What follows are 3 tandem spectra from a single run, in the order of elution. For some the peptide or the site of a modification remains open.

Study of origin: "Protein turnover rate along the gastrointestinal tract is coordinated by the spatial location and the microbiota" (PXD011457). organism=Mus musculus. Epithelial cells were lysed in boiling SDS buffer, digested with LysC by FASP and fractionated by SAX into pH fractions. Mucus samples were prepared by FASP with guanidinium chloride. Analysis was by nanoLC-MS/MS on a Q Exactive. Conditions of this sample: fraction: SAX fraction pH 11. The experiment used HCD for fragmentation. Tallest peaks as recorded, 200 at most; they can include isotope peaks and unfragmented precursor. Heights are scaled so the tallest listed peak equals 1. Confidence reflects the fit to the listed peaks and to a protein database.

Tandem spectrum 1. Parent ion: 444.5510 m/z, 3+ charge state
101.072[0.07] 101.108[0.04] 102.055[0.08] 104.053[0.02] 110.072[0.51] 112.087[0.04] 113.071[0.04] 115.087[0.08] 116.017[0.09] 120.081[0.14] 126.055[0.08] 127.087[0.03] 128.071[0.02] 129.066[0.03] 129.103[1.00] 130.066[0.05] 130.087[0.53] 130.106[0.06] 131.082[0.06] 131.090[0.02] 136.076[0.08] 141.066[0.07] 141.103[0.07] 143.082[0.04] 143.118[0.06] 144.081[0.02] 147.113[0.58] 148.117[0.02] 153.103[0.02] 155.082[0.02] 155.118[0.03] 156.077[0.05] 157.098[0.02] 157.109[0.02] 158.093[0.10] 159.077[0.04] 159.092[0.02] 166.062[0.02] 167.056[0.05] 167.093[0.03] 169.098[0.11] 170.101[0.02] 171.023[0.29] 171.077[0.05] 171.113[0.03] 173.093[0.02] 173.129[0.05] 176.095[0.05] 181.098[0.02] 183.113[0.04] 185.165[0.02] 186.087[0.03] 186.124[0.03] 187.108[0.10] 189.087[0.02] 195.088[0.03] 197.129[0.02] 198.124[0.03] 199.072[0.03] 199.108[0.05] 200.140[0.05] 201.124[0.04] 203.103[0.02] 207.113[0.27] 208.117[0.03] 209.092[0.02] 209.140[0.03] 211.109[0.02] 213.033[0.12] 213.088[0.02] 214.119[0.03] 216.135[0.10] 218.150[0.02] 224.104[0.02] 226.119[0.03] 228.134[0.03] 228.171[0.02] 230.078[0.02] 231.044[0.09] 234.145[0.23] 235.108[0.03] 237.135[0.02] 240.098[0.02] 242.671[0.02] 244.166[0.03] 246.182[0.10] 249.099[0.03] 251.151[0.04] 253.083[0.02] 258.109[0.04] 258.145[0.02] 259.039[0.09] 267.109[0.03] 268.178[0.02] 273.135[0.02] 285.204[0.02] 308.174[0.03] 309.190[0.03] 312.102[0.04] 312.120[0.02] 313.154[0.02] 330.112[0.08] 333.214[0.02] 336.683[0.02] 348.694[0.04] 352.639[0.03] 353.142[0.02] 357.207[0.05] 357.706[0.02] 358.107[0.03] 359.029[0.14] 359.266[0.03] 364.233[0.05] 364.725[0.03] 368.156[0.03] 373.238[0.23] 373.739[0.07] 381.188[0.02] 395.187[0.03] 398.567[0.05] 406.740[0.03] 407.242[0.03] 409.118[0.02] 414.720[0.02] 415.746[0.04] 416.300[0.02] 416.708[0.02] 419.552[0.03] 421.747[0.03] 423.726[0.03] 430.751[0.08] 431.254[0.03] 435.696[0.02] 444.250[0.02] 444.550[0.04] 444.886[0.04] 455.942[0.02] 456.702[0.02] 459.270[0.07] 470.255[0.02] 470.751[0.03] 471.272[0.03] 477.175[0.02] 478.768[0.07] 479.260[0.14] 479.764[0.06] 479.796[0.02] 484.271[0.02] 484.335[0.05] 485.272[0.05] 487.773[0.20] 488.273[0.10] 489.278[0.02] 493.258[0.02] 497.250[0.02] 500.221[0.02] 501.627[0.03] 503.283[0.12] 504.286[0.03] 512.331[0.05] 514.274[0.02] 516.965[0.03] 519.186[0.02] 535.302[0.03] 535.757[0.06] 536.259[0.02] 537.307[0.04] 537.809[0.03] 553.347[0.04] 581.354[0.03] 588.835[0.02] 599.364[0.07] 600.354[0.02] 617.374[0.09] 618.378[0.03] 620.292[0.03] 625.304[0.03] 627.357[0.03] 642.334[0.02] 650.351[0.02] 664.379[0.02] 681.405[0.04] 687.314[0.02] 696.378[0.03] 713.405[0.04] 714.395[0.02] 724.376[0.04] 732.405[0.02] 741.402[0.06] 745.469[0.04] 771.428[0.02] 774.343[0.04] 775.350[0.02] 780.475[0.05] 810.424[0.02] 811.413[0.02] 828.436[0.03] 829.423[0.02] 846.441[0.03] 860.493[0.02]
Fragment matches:
y1: 147.113
y2: 234.145
y3: 333.214
y5: 617.374
y5^2: 309.190
y6: 745.469
y6^2: 373.238
y7: 860.493
y7^2: 430.751
y8^2: 487.773
y9^2: 537.307
b2: 259.039
b3: 358.107
b8^2: 500.221
y1-H2O: 129.103
y1-NH3: 130.087
y2-H2O: 216.135
y5-H2O: 599.364
y6-H2O^2: 364.233
y6-NH3^2: 364.725
y7-H2O^2: 421.747
y8-H2O^2: 478.768
y8-NH3^2: 479.260
a1: 116.017
a2: 231.044
a3: 330.112
parent^3: 444.550
internal-RQVS: 471.272
internal-KRQV: 512.331
internal-NDKR: 514.274
immonium Q: 101.072
immonium K: 101.108
immonium R-NH3: 112.087
y1-H2O M+1: 130.106
y1-NH3 M+1: 131.090
y1 M+1: 148.117
y6^2 M+1: 373.739
y7^2 M+1: 431.254
parent^3 M+1: 444.886
y8-NH3^2 M+1: 479.764
y8^2 M+1: 488.273
y9^2 M+1: 537.809
y5 M+1: 618.378
First choice: C(pyrocam)DVNDKRQVSK [0.75] or another sequence or form [0.25]

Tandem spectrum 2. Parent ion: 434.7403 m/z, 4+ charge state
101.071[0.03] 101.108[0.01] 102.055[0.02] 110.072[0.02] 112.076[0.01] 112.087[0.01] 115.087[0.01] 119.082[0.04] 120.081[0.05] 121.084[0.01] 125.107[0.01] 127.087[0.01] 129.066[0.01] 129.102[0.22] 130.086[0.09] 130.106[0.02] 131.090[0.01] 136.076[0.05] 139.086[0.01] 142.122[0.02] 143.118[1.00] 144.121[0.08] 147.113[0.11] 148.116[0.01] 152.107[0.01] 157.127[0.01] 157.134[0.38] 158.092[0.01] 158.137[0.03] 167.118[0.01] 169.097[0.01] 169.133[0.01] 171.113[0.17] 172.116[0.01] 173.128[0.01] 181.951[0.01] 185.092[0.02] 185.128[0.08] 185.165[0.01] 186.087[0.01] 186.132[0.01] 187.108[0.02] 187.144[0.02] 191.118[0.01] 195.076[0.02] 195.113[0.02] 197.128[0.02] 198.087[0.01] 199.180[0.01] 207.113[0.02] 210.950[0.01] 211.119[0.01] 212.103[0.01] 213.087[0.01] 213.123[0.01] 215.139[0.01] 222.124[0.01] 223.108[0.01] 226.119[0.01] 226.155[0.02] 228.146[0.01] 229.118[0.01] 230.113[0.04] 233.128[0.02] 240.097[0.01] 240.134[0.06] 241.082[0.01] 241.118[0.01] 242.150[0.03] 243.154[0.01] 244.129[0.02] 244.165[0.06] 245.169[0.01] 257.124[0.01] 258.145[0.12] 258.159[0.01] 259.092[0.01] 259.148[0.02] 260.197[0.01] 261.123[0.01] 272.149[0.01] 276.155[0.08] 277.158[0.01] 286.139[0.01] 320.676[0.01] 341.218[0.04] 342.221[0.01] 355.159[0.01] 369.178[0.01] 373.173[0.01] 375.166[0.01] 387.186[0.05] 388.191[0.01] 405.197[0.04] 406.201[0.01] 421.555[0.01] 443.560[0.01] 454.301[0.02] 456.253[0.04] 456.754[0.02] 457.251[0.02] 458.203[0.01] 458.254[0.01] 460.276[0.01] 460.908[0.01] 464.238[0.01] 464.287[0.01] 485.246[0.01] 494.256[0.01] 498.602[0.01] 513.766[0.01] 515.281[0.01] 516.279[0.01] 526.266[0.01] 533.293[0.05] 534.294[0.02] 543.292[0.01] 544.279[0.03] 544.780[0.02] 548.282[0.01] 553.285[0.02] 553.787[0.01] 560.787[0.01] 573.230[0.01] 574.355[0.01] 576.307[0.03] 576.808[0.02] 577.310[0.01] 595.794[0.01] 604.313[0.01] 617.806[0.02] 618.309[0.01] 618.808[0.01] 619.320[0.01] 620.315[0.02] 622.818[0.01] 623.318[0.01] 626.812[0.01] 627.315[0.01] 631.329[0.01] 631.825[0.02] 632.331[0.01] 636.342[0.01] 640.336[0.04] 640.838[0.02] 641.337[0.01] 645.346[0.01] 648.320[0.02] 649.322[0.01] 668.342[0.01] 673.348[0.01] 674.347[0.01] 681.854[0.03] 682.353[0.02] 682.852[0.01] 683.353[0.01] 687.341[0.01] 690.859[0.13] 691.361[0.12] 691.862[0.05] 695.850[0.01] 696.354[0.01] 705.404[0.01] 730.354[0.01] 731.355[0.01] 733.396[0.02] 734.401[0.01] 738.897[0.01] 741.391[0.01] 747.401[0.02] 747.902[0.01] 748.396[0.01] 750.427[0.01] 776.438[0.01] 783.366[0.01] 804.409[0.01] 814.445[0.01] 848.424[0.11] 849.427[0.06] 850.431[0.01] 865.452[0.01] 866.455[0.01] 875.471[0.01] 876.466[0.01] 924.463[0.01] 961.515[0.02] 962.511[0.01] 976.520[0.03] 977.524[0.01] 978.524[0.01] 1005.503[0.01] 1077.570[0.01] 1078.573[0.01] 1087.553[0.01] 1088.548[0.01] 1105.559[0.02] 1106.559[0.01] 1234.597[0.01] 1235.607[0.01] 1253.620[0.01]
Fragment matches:
y1: 147.113
y2: 276.155
y3: 405.197
y4: 533.293
y5: 648.320
y7: 924.463
y9^2: 576.307
y10^2: 640.336
y11^2: 690.859
y11^3: 460.908
y12^2: 747.401
y12^3: 498.602
b2: 171.113
b3: 242.150
y1-H2O: 129.102
y1-NH3: 130.086
y2-H2O: 258.145
y3-H2O: 387.186
y4-H2O: 515.281
y10-H2O^2: 631.329
y10-NH3^2: 631.825
y11-H2O^2: 681.854
a2: 143.118
internal-IA-CO: 157.134
internal-IA: 185.128
internal-LT-CO: 187.144
internal-LT-H2O: 197.128
internal-TQ-H2O: 212.103
internal-LT: 215.139
internal-AR: 228.146
internal-LD: 229.118
internal-TQ: 230.113
internal-EE-H2O: 241.082
internal-DK: 244.129
internal-EE: 259.092
internal-DKE-H2O: 355.159
internal-DKE: 373.173
internal-TQAR: 457.251
internal-RYLD: 548.282
immonium Q: 101.071
immonium K: 101.108
immonium E: 102.055
immonium R-NH3: 112.087
immonium Y: 136.076
y1-H2O M+1: 130.106
y1-NH3 M+1: 131.090
a2 M+1: 144.121
y1 M+1: 148.116
internal-IA-CO M+1: 158.137
b2 M+1: 172.116
internal-IA M+1: 186.132
b3 M+1: 243.154
y2-H2O M+1: 259.148
y2 M+1: 277.158
y3-H2O M+1: 388.191
y3 M+1: 406.201
internal-TQAR M+1: 458.254
y4 M+1: 534.294
y9^2 M+1: 576.808
y9^2 M+2: 577.310
y10-NH3^2 M+1: 632.331
y10^2 M+1: 640.838
y10^2 M+2: 641.337
y5 M+1: 649.322
y11-H2O^2 M+1: 682.353
y11-H2O^2 M+2: 682.852
y11-H2O^2 M+3: 683.353
y11^2 M+1: 691.361
y11^2 M+2: 691.862
y12^2 M+1: 747.902
First choice: GIALTQARYLDKEEK selected as M+1 [0.99]
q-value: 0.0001; Residues the ladder does not order: G1-I2, A7-R8, Y9-L10

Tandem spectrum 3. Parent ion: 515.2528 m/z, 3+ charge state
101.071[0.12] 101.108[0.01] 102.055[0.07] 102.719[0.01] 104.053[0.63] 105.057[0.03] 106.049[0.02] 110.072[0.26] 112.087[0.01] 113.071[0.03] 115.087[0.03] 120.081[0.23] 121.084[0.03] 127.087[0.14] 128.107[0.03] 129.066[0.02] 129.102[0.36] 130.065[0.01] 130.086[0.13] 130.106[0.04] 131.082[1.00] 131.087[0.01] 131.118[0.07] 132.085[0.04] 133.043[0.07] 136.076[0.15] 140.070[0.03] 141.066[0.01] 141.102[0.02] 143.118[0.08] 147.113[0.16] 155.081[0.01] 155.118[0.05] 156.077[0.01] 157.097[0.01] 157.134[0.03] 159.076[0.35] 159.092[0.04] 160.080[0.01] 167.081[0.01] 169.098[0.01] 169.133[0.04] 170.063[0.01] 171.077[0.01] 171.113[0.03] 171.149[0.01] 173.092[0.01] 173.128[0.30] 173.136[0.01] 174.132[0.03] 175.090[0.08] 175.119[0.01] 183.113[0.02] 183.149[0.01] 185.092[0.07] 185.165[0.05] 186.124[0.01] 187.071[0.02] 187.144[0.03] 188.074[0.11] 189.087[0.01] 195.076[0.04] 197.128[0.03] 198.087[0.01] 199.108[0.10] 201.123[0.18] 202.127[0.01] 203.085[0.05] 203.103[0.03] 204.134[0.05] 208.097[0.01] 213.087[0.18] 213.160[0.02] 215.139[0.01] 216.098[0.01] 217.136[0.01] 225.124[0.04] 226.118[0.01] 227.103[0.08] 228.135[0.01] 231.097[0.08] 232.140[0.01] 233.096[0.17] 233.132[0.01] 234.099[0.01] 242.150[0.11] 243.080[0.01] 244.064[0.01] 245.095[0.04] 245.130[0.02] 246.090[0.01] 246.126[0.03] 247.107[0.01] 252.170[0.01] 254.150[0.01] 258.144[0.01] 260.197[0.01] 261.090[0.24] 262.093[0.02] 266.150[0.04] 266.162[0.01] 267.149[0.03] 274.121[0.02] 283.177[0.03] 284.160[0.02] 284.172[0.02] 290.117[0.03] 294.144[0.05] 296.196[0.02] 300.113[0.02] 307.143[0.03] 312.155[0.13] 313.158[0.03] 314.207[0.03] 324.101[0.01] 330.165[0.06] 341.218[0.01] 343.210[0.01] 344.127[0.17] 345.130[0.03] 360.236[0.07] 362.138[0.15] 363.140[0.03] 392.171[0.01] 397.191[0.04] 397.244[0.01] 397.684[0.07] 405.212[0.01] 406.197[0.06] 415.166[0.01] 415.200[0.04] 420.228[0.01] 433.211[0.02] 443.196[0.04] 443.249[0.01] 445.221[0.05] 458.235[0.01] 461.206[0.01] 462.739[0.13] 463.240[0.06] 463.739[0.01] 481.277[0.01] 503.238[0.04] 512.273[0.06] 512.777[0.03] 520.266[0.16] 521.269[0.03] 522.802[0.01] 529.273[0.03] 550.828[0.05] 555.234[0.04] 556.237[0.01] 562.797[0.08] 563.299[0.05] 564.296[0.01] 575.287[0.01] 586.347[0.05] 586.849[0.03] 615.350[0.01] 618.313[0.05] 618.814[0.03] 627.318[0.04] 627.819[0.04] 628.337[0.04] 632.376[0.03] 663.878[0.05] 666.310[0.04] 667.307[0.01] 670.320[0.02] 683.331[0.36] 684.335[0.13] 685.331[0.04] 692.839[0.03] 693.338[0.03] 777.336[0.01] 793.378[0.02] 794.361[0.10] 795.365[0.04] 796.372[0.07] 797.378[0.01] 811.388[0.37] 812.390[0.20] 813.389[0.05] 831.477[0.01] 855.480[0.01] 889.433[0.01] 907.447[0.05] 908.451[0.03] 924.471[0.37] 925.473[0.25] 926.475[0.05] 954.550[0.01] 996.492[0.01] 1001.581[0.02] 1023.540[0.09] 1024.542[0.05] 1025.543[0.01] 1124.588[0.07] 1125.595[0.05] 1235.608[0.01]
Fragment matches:
y1: 147.113
y2: 204.134
y3: 360.236
y4: 520.266
y5: 683.331
y6: 811.388
y6^2: 406.197
y7: 924.471
y7^2: 462.739
y8: 1023.540
y8^2: 512.273
y9: 1124.588
y9^2: 562.797
y10^2: 627.318
y11^2: 692.839
b2: 159.076
b3: 290.117
y1-H2O: 129.102
y1-NH3: 130.086
y2-H2O: 186.124
y3-NH3: 343.210
y4-NH3: 503.238
y6-NH3: 794.361
y6-NH3^2: 397.684
y7-NH3: 907.447
y10-H2O: 1235.608
y10-H2O^2: 618.313
b2-H2O: 141.066
a2: 131.082
internal-TV-CO: 173.128
internal-AM-CO: 175.090
internal-TV-H2O: 183.113
internal-VL-CO: 185.165
internal-TV: 201.123
internal-AM: 203.085
internal-ET-CO: 203.103
internal-ET-H2O: 213.087
internal-VL: 213.160
internal-ET: 231.097
internal-ME-CO: 233.096
internal-LQ: 242.150
internal-ME-H2O: 243.080
internal-ME: 261.090
internal-TVL-H2O: 296.196
internal-ETV-H2O: 312.155
internal-TVL: 314.207
internal-YC(cam): 324.101
internal-ETV: 330.165
internal-VLQ: 341.218
internal-MET-H2O: 344.127
internal-MET: 362.138
internal-LQY: 405.212
internal-ETVL: 443.249
internal-METV: 461.206
immonium Q: 101.071
immonium K: 101.108
immonium E: 102.055
immonium M: 104.053
immonium R-NH3: 112.087
immonium C(cam): 133.043
immonium Y: 136.076
immonium M M+1: 105.057
y1-H2O M+1: 130.106
a2 M+1: 132.085
b2 M+1: 160.080
internal-TV-CO M+1: 174.132
internal-TV M+1: 202.127
internal-ME-CO M+1: 234.099
internal-ME M+1: 262.093
internal-ETV-H2O M+1: 313.158
internal-MET-H2O M+1: 345.130
internal-MET M+1: 363.140
y7^2 M+1: 463.240
y7^2 M+2: 463.739
y8^2 M+1: 512.777
y4 M+1: 521.269
y9^2 M+1: 563.299
y10-H2O^2 M+1: 618.814
y10^2 M+1: 627.819
y5 M+1: 684.335
y11^2 M+1: 693.338
y6-NH3 M+1: 795.365
y6 M+1: 812.390
y6 M+2: 813.389
y7-NH3 M+1: 908.451
y7 M+1: 925.473
y7 M+2: 926.475
y8 M+1: 1024.542
y8 M+2: 1025.543
y9 M+1: 1125.595
First choice: SAMETVLQYC(cam)RGK selected as M+1 [0.99]
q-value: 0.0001; Residues the ladder does not order: S1-A2